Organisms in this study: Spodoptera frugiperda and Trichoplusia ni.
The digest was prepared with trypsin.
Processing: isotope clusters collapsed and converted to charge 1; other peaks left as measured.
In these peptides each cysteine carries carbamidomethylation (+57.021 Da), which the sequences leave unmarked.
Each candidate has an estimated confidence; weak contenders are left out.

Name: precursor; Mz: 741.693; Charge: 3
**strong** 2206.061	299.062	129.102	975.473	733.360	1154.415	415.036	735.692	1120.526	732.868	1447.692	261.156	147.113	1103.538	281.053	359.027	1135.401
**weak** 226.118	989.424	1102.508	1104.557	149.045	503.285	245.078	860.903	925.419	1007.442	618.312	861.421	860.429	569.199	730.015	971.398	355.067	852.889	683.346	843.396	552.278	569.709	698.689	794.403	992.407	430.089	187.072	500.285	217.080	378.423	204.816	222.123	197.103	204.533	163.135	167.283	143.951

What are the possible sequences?
EGAGPHNWGTLKDEIDELNK (prob. 99%)

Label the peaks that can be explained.
- y(1)-H2O, 129.10
- y(1), 147.11
- b(2), 187.07
- int(AGP), 226.12
- y(2), 261.16
- y(4), 503.29
- y(9)^2, 552.28
- y(5), 618.31
- p-H2O^3, 735.69
- y(7)-NH3, 843.40
- y(7), 860.43
- b(16)^2, 860.90
- b(17)^2, 925.42
- y(8), 975.47
- b(10)-H2O, 989.42
- b(10), 1007.44
- b(11)-H2O, 1102.51
- y(9), 1103.54
- b(11), 1120.53

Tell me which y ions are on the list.
y1, y2, y4, y5, y7, y8 and y9.